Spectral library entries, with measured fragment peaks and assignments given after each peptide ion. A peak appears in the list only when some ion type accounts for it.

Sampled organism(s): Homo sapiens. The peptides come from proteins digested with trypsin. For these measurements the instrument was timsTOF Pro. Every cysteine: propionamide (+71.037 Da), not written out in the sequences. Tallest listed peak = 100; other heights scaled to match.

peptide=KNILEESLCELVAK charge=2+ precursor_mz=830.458
356.232 [5] (b3)
398.720 [2] (b7-18^2)
452.290 [2] (b4-17)
469.316 [4] (b4)
587.291 [2] (y10-18^2)
598.356 [3] (b5)
672.348 [2] (b11^2)
814.434 [2] (b7)
821.441 [5] (precursor-18^2)
821.942 [7] (precursor-17^2)
927.520 [2] (b8)
933.507 [5] (y8)
1062.552 [6] (y9)
1191.592 [4] (y10)
1417.761 [2] (y12)
1659.899 [100] (precursor)
Match probability: 99%

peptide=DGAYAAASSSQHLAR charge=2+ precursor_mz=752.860
478.192 [15] (b5)
496.299 [14] (y4)
514.261 [9] (y10^2)
541.271 [7] (y11-17^2)
602.259 [6] (b7-18)
689.294 [5] (b8-18)
711.387 [15] (y6)
798.420 [32] (y7)
868.423 [6] (y8-17)
885.456 [73] (y8)
956.493 [44] (y9)
1027.523 [86] (y10)
1098.562 [74] (y11)
1504.714 [100] (precursor)
Match probability: 99%

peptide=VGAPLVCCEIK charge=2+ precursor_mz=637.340
226.118 [3] (int. GAP)
260.197 [4] (y2)
310.212 [7] (int. PLV)
325.185 [3] (b4)
410.275 [5] (a5)
438.272 [9] (b5)
523.774 [100] (y8^2)
537.340 [5] (b6)
563.287 [7] (y4)
737.336 [58] (y5)
787.351 [13] (int. PLVCCE)
819.369 [3] (y6-17)
836.401 [64] (y6)
949.486 [38] (y7)
1046.537 [58] (y8)
1117.577 [17] (y9)
1174.601 [14] (y10)
Match probability: 99%

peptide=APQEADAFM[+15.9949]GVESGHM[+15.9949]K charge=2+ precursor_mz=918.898
426.203 [4] (b4)
488.225 [1] (y4)
497.233 [6] (b5)
575.267 [3] (y5)
612.264 [6] (b6)
655.305 [1] (a7)
683.297 [7] (b7)
704.294 [2] (y6)
763.325 [1] (b15-18^2)
830.371 [1] (b8)
845.845 [3] (b16^2)
860.399 [3] (y8)
883.382 [4] (y16^2)
1154.492 [4] (y10)
1225.521 [1] (y11)
1340.558 [3] (y12)
1836.795 [100] (precursor)
Match probability: 99%

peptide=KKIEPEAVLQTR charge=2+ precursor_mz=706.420
352.277 [2] (b3-18)
353.258 [1] (b3-17)
370.281 [1] (b3)
481.314 [3] (b4-18)
499.326 [10] (b4)
616.381 [3] (y5)
633.373 [1] (y11-18^2)
687.421 [2] (y6)
697.410 [2] (precursor-18^2)
913.512 [12] (y8)
1042.560 [11] (y9)
1155.634 [7] (y10)
1283.738 [12] (y11)
1411.830 [100] (precursor)
Match probability: 99%